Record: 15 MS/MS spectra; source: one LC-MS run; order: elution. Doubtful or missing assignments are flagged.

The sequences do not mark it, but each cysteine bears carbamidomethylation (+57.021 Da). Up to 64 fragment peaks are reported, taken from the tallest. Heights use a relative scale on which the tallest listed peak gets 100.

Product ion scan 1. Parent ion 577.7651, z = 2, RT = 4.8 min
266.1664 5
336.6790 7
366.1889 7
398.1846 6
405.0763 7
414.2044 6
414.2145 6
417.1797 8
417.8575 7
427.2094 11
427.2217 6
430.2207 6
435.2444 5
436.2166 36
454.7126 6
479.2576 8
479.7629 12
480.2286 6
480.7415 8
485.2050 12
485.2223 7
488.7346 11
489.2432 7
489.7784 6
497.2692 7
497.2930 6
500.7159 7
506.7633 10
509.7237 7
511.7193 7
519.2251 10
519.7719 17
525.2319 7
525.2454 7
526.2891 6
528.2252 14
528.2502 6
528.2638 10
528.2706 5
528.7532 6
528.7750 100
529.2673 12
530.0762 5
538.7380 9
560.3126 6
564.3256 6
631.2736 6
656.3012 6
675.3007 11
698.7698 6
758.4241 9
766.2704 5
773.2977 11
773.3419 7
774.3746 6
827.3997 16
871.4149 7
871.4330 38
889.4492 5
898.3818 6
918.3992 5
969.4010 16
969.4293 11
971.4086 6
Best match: GKPVDS[Phospho]QTSR
Confidence in the match: 0.50
Lower-ranked matches: GKPVDSQTS[Phospho]R (prob. 0.25); GKPVDSQT[Phospho]SR (prob. 0.15)
Ions assigned for the leading candidate:
* 773.2977 = y6
* 969.4010 = y8
* 485.2050 = y8++
* 497.2692 = b5
* 675.3007 = y6-H3PO4
* 774.3746 = y7-H3PO4
* 871.4330 = y8-H3PO4
* 436.2166 = y8-H3PO4++
* 479.2576 = b5-H2O
* 528.7750 = prec-H3PO4++

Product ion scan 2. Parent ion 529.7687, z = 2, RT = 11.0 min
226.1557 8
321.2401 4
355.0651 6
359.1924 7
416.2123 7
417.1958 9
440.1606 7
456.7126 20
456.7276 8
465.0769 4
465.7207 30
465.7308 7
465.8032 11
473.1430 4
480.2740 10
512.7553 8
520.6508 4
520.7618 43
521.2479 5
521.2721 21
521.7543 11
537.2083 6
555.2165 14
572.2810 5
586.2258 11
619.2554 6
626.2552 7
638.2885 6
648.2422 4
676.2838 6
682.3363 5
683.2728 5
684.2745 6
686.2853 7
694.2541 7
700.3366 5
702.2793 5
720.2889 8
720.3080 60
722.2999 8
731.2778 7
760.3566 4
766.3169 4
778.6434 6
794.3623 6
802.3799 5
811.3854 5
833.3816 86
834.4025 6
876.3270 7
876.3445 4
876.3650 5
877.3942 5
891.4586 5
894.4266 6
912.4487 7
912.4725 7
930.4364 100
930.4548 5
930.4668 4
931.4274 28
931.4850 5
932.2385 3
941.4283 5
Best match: KPLTY[Phospho]QTK
Confidence in the match: 0.99
Lower-ranked matches: nothing close
Ions assigned:
* 619.2554 = y4
* 720.2889 = y5
* 833.3816 = y6
* 417.1958 = y6++
* 930.4364 = y7
* 465.7207 = y7++
* 226.1557 = b2
* 811.3854 = b6
* 456.7126 = b7++
* 359.1924 = y3-NH3
* 702.2793 = y5-H2O
* 894.4266 = b7-H2O
* 520.7618 = prec-H2O++
* 473.1430 = TY[Phospho]Q internal
* 586.2258 = LTY[Phospho]Q internal

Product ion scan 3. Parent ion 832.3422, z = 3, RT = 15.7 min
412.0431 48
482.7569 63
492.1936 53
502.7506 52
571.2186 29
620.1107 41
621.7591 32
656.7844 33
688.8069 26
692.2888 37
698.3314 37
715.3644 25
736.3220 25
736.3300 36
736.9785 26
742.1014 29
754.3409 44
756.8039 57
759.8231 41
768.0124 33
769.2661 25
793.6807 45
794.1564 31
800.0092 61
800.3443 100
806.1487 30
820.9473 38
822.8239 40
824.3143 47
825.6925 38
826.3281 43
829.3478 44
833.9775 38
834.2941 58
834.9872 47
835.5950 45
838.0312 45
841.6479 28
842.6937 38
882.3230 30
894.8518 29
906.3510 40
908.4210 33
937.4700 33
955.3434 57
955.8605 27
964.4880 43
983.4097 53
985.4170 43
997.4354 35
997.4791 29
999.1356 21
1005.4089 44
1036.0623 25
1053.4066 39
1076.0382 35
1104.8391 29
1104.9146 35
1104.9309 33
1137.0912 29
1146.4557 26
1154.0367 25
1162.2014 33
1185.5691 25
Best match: S[Phospho]TVTGERQSGDGQES[Phospho]TEPVENK
Confidence in the match: 0.35
Lower-ranked matches: S[Phospho]TVTGERQSGDGQEST[Phospho]EPVENK (prob. 0.15); STVT[Phospho]GERQSGDGQES[Phospho]TEPVENK (prob. 0.10); ST[Phospho]VTGERQSGDGQES[Phospho]TEPVENK (prob. 0.05)
Ions assigned for the leading candidate:
* 715.3644 = y6
* 983.4097 = y8
* 985.4170 = y17++
* 692.2888 = b13++
* 756.8039 = b14++
* 955.3434 = b17++
* 1053.4066 = b19++
* 698.3314 = y6-NH3
* 1005.4089 = y18-NH3++
* 882.3230 = b16-NH3++
* 906.3510 = b17-H3PO4++
* 826.3281 = prec-H2O+++

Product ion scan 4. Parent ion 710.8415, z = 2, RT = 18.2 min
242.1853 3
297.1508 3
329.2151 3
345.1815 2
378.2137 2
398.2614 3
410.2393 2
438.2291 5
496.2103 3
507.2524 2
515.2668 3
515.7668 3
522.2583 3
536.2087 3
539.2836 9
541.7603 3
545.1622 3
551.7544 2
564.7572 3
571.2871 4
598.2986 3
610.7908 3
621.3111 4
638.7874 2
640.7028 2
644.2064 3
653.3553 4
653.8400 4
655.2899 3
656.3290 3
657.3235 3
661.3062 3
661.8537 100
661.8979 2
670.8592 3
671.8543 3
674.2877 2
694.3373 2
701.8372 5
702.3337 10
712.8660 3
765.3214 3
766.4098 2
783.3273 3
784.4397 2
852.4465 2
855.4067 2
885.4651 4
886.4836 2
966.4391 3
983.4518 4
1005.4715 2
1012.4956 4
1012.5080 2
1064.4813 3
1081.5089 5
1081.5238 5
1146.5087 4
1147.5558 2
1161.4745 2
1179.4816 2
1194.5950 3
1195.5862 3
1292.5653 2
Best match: KLSS[Phospho]GETVTYQK
Confidence in the match: 0.75
Lower-ranked matches: KLS[Phospho]SGETVTYQK (prob. 0.20)
Ions assigned for the leading candidate:
* 438.2291 = y3
* 539.2836 = y4
* 1179.4816 = y10
* 1292.5653 = y11
* 242.1853 = b2
* 329.2151 = b3
* 496.2103 = b4
* 783.3273 = b7
* 983.4518 = b9
* 1146.5087 = b10
* 522.2583 = y4-NH3
* 621.3111 = y5-NH3
* 1081.5089 = y10-H3PO4
* 1161.4745 = y10-H2O
* 1194.5950 = y11-H3PO4
* 536.2087 = b5-NH3
* 765.3214 = b7-H2O
* 885.4651 = b9-H3PO4
* 564.7572 = b10-H2O++
* 661.8537 = prec-H3PO4++
* 701.8372 = prec-H2O++
* 702.3337 = prec-NH3++

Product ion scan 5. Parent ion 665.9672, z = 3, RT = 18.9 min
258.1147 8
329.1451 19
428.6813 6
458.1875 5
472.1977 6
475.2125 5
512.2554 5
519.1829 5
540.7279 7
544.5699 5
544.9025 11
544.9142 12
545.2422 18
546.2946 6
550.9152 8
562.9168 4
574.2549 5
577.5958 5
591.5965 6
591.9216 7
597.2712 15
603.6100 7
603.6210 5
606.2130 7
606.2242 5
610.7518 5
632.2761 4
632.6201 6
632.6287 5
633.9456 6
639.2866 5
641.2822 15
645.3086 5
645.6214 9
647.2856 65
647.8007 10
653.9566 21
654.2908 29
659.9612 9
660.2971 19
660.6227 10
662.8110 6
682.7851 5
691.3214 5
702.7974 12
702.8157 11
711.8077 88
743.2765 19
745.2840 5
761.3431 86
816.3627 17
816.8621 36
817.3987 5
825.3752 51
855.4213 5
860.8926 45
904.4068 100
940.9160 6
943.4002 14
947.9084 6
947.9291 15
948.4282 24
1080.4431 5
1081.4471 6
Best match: TSSAQVEGGVHSLHSY[Phospho]EK
Confidence in the match: 0.99
Lower-ranked matches: nothing close
Ions assigned:
* 519.1829 = y3
* 606.2130 = y4
* 743.2765 = y5
* 428.6813 = y6++
* 943.4002 = y7
* 472.1977 = y7++
* 1080.4431 = y8
* 540.7279 = y8++
* 647.2856 = y11++
* 711.8077 = y12++
* 761.3431 = y13++
* 825.3752 = y14++
* 860.8926 = y15++
* 904.4068 = y16++
* 947.9291 = y17++
* 475.2125 = b5
* 702.7974 = y12-H2O++
* 816.3627 = y14-H2O++
* 816.8621 = y14-NH3++
* 329.1451 = b4-H2O
* 458.1875 = b5-NH3
* 659.9612 = prec-H2O+++
* 660.2971 = prec-NH3+++
* 948.4282 = y17++ iso1
* 1081.4471 = y8 iso1

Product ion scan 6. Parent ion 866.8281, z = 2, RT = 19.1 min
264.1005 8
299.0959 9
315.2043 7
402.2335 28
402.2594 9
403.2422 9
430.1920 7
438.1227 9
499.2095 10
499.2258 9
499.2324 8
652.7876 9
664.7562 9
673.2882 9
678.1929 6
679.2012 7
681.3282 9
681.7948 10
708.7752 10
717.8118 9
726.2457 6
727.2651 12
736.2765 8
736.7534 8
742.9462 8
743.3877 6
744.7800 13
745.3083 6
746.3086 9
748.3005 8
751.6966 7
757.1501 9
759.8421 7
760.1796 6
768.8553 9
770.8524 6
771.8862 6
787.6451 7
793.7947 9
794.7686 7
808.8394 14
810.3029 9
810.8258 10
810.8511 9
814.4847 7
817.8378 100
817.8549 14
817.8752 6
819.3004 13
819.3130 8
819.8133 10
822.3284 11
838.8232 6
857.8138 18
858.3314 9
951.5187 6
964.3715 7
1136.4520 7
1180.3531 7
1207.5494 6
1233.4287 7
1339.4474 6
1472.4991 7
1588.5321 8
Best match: GSGDIS[Phospho]SDS[Phospho]IDHSPAK
Confidence in the match: 0.40
Lower-ranked matches: GSGDIS[Phospho]S[Phospho]DSIDHSPAK (prob. 0.30); GSGDISS[Phospho]DS[Phospho]IDHSPAK (prob. 0.10)
Ions assigned for the leading candidate:
* 315.2043 = y3
* 402.2335 = y4
* 1136.4520 = y10
* 708.7752 = y12++
* 430.1920 = b5
* 299.0959 = b4-H2O
* 499.2095 = b6-H3PO4
* 1233.4287 = b12-H3PO4
* 744.7800 = b15-H3PO4++
* 817.8378 = prec-H3PO4++
* 857.8138 = prec-H2O++

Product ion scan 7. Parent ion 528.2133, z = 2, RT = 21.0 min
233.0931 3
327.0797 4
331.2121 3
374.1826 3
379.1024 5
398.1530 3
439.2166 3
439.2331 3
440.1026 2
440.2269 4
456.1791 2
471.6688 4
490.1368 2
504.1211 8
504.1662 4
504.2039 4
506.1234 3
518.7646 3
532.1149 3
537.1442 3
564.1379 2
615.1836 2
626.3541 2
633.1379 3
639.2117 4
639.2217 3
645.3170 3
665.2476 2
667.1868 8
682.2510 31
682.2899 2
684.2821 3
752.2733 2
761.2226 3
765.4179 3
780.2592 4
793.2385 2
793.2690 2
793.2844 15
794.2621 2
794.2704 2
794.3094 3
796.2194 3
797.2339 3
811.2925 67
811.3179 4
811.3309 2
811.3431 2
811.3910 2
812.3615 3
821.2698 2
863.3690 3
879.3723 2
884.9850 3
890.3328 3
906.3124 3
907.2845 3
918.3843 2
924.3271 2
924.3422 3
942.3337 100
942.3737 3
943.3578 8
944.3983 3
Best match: IMEY[Phospho]YEK
Confidence in the match: 0.80
Lower-ranked matches: IMEYY[Phospho]EK (prob. 0.20)
Ions assigned for the leading candidate:
* 439.2166 = y3
* 682.2510 = y4
* 811.2925 = y5
* 942.3337 = y6
* 471.6688 = y6++
* 780.2592 = b5
* 793.2844 = y5-H2O
* 794.2621 = y5-NH3
* 924.3271 = y6-H2O
* 752.2733 = a5
* 504.1211 = MEY[Phospho] internal
* 667.1868 = MEY[Phospho]Y internal

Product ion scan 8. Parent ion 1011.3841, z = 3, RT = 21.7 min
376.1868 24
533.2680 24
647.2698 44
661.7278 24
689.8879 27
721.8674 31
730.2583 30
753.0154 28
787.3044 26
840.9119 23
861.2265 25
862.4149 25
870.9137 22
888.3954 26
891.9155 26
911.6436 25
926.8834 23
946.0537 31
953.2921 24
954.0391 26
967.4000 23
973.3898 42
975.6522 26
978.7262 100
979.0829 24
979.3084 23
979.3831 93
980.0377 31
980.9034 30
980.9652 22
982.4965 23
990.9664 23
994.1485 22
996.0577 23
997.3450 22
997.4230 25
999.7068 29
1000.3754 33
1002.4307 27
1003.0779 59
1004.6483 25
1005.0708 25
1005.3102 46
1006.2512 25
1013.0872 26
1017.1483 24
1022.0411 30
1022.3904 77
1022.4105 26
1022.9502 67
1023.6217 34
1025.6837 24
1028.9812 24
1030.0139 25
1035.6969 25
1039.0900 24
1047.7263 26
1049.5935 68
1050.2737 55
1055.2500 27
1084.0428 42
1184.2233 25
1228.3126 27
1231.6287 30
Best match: SSLSNNECGSLDKTSPEMS[Phospho]NS[Phospho]NNDER
Confidence in the match: 0.15
Lower-ranked matches: SSLSNNECGSLDKTS[Phospho]PEMS[Phospho]NSNNDER (prob. 0.10); S[Phospho]SLSNNECGSLDKTSPEMS[Phospho]NSNNDER (prob. 0.05); SSLS[Phospho]NNECGSLDKTSPEMS[Phospho]NSNNDER (prob. 0.05)
Ions assigned for the leading candidate:
* 647.2698 = y5
* 997.3450 = y8-H3PO4
* 978.7262 = prec-H3PO4+++

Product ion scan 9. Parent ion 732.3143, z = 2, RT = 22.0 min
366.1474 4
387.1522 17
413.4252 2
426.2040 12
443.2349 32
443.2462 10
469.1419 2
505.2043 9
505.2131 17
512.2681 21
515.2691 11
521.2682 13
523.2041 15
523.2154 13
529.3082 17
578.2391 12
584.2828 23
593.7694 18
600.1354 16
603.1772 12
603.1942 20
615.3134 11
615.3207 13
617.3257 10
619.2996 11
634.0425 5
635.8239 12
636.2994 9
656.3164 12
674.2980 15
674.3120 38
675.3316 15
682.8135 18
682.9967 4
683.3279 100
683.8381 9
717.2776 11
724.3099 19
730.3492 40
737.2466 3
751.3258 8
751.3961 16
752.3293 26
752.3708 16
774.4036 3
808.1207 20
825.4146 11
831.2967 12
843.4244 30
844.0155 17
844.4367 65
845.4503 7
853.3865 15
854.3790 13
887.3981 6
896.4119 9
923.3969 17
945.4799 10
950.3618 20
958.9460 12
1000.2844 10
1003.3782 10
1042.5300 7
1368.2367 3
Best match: [Gln->pyro-Glu]-QSGS[Phospho]PTLDTAPNGR
Confidence in the match: 0.85
Lower-ranked matches: [Gln->pyro-Glu]-QS[Phospho]GSPTLDTAPNGR (prob. 0.10)
Ions assigned for the leading candidate:
* 443.2349 = y4
* 615.3207 = y6
* 730.3492 = y7
* 843.4244 = y8
* 521.2682 = y10++
* 950.3618 = b9
* 426.2040 = y4-NH3
* 825.4146 = y8-H2O
* 512.2681 = y10-H2O++
* 584.2828 = y12-H3PO4++
* 523.2154 = b6-H3PO4
* 603.1772 = b6-H2O
* 636.2994 = b7-H3PO4
* 751.3258 = b8-H3PO4
* 831.2967 = b8-H2O
* 923.3969 = b10-H3PO4
* 1003.3782 = b10-H2O
* 683.3279 = prec-H3PO4++

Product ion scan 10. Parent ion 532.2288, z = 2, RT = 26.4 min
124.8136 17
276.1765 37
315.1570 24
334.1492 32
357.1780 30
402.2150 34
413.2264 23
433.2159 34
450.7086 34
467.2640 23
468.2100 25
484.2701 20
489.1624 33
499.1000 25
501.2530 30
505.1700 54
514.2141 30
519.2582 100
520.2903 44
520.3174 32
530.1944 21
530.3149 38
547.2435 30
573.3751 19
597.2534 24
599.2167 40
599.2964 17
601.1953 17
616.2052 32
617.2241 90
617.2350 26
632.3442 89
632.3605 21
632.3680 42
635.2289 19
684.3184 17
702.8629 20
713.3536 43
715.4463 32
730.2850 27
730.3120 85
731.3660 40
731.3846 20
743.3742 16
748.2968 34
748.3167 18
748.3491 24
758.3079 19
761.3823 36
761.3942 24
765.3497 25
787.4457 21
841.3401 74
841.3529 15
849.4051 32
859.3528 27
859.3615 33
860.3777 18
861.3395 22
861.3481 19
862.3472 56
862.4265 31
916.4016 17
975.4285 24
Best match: GFELSSST[Phospho]R
Confidence in the match: 0.35
Lower-ranked matches: GFELSSS[Phospho]TR (prob. 0.30); GFELSS[Phospho]STR (prob. 0.30); GFELS[Phospho]SSTR (prob. 0.05)
Ions assigned for the leading candidate:
* 530.1944 = y4
* 617.2241 = y5
* 730.3120 = y6
* 859.3528 = y7
* 519.2582 = y5-H3PO4
* 599.2167 = y5-H2O
* 632.3442 = y6-H3PO4
* 761.3823 = y7-H3PO4
* 841.3401 = y7-H2O

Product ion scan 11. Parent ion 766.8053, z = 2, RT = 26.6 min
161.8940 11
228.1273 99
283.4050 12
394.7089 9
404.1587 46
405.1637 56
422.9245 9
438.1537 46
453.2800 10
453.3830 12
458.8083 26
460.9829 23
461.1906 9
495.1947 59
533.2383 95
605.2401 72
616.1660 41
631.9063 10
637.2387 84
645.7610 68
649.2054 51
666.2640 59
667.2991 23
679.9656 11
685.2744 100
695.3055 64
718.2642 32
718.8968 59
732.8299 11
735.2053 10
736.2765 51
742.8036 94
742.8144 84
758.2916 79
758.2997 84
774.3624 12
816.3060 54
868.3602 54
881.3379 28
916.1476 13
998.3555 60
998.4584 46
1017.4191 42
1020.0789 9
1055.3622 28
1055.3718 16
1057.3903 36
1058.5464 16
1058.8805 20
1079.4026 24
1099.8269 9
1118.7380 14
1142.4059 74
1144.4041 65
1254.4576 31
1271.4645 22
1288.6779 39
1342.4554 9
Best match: YVQSGMMMSQY[Phospho]K
Confidence in the match: 0.99
Lower-ranked matches: nothing close
Ions assigned:
* 605.2401 = y4
* 736.2765 = y5
* 998.3555 = y7
* 1055.3718 = y8
* 1142.4059 = y9
* 685.2744 = y11++
* 718.2642 = y5-H2O
* 758.2916 = prec-NH3++
* 404.1587 = QSGM internal

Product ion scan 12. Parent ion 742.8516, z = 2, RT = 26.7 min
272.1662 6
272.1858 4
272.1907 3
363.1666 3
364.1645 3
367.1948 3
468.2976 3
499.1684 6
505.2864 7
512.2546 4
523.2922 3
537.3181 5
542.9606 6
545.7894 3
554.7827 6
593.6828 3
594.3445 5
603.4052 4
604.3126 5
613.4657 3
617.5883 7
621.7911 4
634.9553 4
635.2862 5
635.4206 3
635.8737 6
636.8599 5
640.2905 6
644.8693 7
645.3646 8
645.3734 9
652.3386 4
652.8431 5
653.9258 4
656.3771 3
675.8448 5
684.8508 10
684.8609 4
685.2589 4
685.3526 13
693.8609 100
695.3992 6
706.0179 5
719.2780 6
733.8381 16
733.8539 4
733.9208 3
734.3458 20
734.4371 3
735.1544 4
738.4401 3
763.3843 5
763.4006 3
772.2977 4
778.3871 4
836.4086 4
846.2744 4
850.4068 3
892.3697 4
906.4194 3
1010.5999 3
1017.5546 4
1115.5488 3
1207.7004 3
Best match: T[Phospho]PVSGSLKS[Phospho]PVPR
Confidence in the match: 0.99
Lower-ranked matches: nothing close
Ions assigned:
* 468.2976 = y4
* 635.2862 = y5
* 763.3843 = y6
* 652.3386 = y12++
* 850.4068 = b8
* 537.3181 = y5-H3PO4
* 505.2864 = y10-H3PO4++
* 367.1948 = b4-H3PO4
* 1115.5488 = b11-H3PO4
* 693.8609 = prec-H3PO4++
* 733.8381 = prec-H2O++
* 734.3458 = prec-NH3++
* 652.8431 = y12++ iso1

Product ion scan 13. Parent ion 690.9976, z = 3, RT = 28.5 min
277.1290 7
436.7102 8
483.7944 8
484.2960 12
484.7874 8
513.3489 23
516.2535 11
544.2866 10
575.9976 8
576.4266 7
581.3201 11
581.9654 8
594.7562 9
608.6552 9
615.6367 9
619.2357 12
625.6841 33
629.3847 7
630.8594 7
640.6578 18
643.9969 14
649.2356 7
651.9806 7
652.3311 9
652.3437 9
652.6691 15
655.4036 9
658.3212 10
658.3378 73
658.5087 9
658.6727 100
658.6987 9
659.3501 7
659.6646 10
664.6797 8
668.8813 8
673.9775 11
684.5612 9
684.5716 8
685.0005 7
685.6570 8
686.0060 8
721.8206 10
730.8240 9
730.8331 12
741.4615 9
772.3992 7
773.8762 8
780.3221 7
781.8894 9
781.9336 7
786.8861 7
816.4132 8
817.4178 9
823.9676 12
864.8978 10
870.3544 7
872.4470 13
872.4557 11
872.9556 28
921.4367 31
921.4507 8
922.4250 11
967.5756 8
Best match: TQLSQGRS[Phospho]S[Phospho]PQLDPLRK
Confidence in the match: 0.65
Lower-ranked matches: TQLS[Phospho]QGRSS[Phospho]PQLDPLRK (prob. 0.20); TQLS[Phospho]QGRS[Phospho]SPQLDPLRK (prob. 0.05)
Ions assigned for the leading candidate:
* 513.3489 = y4
* 741.4615 = y6
* 483.7944 = y8++
* 864.8978 = y14++
* 921.4367 = y15++
* 772.3992 = y13-H3PO4++
* 872.4470 = y15-H3PO4++
* 730.8331 = b13-H3PO4++
* 658.3378 = prec-H3PO4+++
* 685.0005 = prec-H2O+++
* 658.6727 = prec-H3PO4+++ iso1
* 872.9556 = y15-H3PO4++ iso1

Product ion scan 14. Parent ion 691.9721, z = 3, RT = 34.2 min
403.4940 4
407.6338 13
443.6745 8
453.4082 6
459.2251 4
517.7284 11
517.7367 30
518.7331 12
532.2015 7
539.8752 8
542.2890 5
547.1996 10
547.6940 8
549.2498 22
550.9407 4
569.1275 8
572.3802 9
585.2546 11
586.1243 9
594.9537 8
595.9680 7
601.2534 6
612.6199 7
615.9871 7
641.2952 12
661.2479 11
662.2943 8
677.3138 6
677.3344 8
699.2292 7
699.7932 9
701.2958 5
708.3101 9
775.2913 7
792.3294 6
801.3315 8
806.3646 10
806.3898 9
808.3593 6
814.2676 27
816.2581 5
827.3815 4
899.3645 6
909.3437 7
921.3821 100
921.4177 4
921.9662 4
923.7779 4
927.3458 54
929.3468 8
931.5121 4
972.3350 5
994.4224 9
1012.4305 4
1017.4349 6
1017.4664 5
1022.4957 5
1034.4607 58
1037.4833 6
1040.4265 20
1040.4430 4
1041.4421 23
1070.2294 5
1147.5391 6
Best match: [Gln->pyro-Glu]-QDTKY[Phospho]DLILDEQAEDSK
Confidence in the match: 0.98
Lower-ranked matches: nothing close
Ions assigned:
* 549.2498 = y5
* 677.3138 = y6
* 806.3646 = y7
* 921.3821 = y8
* 1034.4607 = y9
* 517.7367 = y9++
* 1147.5391 = y10
* 699.2292 = b5
* 814.2676 = b6
* 407.6338 = b6++
* 927.3458 = b7
* 1040.4265 = b8
* 1017.4349 = y9-NH3
* 801.3315 = y13-NH3++
* 909.3437 = b7-H2O
* 1012.4305 = a8

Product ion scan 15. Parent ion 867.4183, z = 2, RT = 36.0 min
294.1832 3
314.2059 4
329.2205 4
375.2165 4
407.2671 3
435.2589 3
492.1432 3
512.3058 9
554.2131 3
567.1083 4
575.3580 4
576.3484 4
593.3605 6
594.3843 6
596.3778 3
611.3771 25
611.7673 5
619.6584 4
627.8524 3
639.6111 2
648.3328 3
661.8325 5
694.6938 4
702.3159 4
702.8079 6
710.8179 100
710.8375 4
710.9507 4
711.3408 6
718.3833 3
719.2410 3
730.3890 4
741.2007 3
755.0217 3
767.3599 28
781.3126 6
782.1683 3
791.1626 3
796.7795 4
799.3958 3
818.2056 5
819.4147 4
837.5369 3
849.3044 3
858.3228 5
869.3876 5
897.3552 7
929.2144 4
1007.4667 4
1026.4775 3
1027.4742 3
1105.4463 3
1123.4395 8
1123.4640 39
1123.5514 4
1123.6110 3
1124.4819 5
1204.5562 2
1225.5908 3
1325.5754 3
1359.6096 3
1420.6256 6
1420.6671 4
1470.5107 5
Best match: TVLPTVPES[Phospho]PEEEVK
Confidence in the match: 0.99
Lower-ranked matches: nothing close
Ions assigned:
* 897.3552 = y7
* 1123.4640 = y9
* 611.7673 = y10++
* 1420.6256 = y12
* 710.8179 = y12++
* 767.3599 = y13++
* 314.2059 = b3
* 512.3058 = b5
* 611.3771 = b6
* 1359.6096 = b12
* 1105.4463 = y9-H2O
* 1225.5908 = y11-H3PO4
* 661.8325 = y12-H3PO4++
* 593.3605 = b6-H2O

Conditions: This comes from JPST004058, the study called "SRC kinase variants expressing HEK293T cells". Organism of origin: Homo sapiens. The sample: strain: HEK293T; material: cell lysate; extract: TiO2 phosphopeptide enrichment. Digestion protease: trypsin.